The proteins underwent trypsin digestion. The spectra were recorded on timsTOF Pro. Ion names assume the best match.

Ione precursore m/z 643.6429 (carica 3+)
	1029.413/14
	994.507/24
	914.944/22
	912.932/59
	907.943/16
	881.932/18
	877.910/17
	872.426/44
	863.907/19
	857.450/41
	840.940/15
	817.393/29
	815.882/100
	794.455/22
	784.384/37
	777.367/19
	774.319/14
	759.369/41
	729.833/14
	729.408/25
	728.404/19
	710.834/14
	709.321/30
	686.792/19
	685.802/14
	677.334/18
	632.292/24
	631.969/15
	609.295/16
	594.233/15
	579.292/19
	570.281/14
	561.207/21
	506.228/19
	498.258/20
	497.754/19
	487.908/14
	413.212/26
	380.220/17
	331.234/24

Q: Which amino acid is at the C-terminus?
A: Lysine (K)

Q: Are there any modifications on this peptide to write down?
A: Yes. To be listed: oxidation on M12.

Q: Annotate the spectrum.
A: {"y3": 331.234, "b4": 413.212, "y8++": 497.754, "y8++ isotope": 498.258, "EMYH internal": 561.207, "y9-H2O++": 570.281, "y9++": 579.292, "y11-CH4SO++": 677.334, "y11++": 709.321, "y6": 728.404, "y13++": 815.882, "y7": 857.450, "y14-NH3++": 863.907, "y14++": 872.426, "y15++": 907.943, "y8": 994.507}

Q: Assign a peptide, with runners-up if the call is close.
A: NALNVEMYHEIM(+15.99)HALK
How sure: 0.99
Could also be: none found

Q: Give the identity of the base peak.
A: That's y13++ at m/z 815.882, in other words the last 13 residues (NVEMYHEIMHALK), charge 2+.

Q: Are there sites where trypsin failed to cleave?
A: The peptide contains none.

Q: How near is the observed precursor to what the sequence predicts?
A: Calculated m/z: 643.6501; error: -11.2 ppm.

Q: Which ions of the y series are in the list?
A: y3, y6, y7, y8, y9, y11, y13, y14 and y15.